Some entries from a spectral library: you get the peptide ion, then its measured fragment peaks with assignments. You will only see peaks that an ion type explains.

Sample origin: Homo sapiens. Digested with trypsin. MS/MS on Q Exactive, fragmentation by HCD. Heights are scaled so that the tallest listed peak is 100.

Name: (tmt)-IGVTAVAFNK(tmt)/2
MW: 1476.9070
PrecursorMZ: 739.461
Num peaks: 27
120.081 7 imm F
201.123 3 int(VT)
230.170 100 cleaved tag
315.259 13 a1
329.182 2 int(GVTA)
343.254 16 b1
376.275 29 y1
400.276 20 b2
471.349 10 a3
473.295 2 y2-NH3
490.319 10 y2
499.344 15 b3
600.392 13 b4
637.388 15 y3
643.435 3 a5
653.419 3 b5-H2O
671.429 21 b5
708.424 19 y4
742.504 5 a6
770.497 15 b6
807.494 6 y5
841.536 11 b7
878.533 5 y6
979.578 9 y7
988.605 4 b8
1102.647 2 b9
1135.665 9 y9
Conf.: 0.99

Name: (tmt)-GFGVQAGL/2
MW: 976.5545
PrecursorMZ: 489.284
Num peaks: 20
120.081 6 imm F
132.102 18 y1
171.113 1 y2-H2O
189.123 21 y2
200.103 2 int(QA)
230.170 32 cleaved tag
259.196 2 a1
260.160 2 y3
287.191 8 b1
406.265 8 a2
434.260 12 b2
463.287 4 a3
491.282 100 b3
562.355 42 a4
590.350 73 b4
690.414 12 a5
718.409 33 b5
789.447 5 b6
829.439 1 b7-NH3
846.465 1 b7
Conf.: 0.99

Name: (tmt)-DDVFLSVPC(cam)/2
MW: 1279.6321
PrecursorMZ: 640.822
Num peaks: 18
120.081 11 imm F
133.043 4 imm C(cam)
179.048 54 y1
230.170 11 cleaved tag
276.101 100 y2
345.197 7 b1
442.214 1 b2-H2O
460.224 55 b2
531.297 5 a3
559.293 39 b3
678.365 12 a4
706.361 49 b4
791.451 7 a5
819.445 21 b5
878.483 5 a6
888.467 42 b6-H2O
906.476 13 b6
987.540 2 b7-H2O
Conf.: 0.99

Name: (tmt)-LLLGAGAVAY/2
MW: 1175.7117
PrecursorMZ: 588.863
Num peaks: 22
136.076 11 imm Y
143.118 4 int(LG-CO)
171.113 4 int(LG)
182.081 32 y1
186.087 2 int(GAG)
230.170 19 cleaved tag
253.118 10 y2
315.260 7 a1
343.254 18 b1
428.343 4 a2
456.339 28 b2
541.428 2 a3
569.423 21 b3
626.444 44 b4
669.486 4 a5
697.482 19 b5
726.508 1 a6
754.503 100 b6
797.545 18 a7
825.540 54 b7
896.615 2 a8
924.610 4 b8
Conf.: 0.99

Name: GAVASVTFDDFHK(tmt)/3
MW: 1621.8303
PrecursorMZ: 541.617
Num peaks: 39
120.081 21 imm F
143.118 10 int(AV-CO)
159.076 6 int(AS)
159.113 24 int(SV-CO)
171.113 11 int(AV)
173.128 3 int(VT-CO)
183.113 16 int(VT-H2O)
187.108 12 int(SV)
201.123 5 int(VT)
221.129 28 int(TF-CO)
228.134 32 b3
230.170 90 cleaved tag
235.107 5 int(FD-CO)
240.134 12 int(VAS-H2O)
249.123 12 int(TF)
257.171 37 y2(2+)
258.144 6 int(VAS)
263.102 3 int(FD)
270.145 14 int(SVT-H2O)
285.134 5 int(FH)
288.155 8 int(SVT)
330.705 13 y3(2+)
359.192 3 int(ASVT)
364.150 9 int(TFD)
376.276 100 y1
378.130 11 int(FDD)
388.218 12 y4(2+)
445.733 16 y5(2+)
479.177 10 int(TFDD)
513.335 73 y2
519.267 14 y6(2+)
560.784 8 y7-H2O(2+)
569.790 21 y7(2+)
619.322 6 y8(2+)
660.403 30 y3
775.430 19 y4
890.457 24 y5
1037.525 13 y6
1138.571 12 y7
Conf.: 0.99